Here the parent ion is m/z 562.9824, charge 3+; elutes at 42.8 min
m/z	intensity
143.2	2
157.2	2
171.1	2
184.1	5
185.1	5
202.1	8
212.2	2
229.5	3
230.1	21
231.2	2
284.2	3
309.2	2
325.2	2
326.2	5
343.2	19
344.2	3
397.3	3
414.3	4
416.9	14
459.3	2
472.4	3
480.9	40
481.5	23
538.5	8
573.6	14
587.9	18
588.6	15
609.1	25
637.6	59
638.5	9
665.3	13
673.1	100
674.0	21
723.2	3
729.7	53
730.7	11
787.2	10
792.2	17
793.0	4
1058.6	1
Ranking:
1. NDLAVVDVRIGMTRK, probability 0.99
Calculated mass: 1685.9247 Da
Error: +0.4 ppm
Explained intensity: 63%
Bonds covered: 7 of 14
Species: Homo sapiens
Measured neutral mass: 1685.925 Da
Peak identities: 480.9 [y8^2+]; 538.5 [y9^2+ +D]; 587.9 [y10^2+ +V]; 637.6 [y11^2+ +V]; 673.1 [y12^2+ +A]; 729.7 [y13^2+ +L]; 787.2 [y14^2+ +D]; 230.1 [b2 +ND]; 343.2 [b3 +L]; 414.3 [b4 +A]; 212.2 [b2-H2O]; 325.2 [b3-H2O]; 326.2 [b3-NH3]; 397.3 [b4-NH3]; 202.1 [a2]

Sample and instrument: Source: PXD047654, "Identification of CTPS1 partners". In terms of species, the sample is from Homo sapiens. Sample conditions: strain: HEK293T; material: cells; extract: GFP-Trap immunoprecipitate, on-bead tryptic digest. The proteins were cleaved with trypsin. Spectra from Orbitrap Fusion, fragmentation method HCD. Fragment m/z values are accurate only to about 0.5.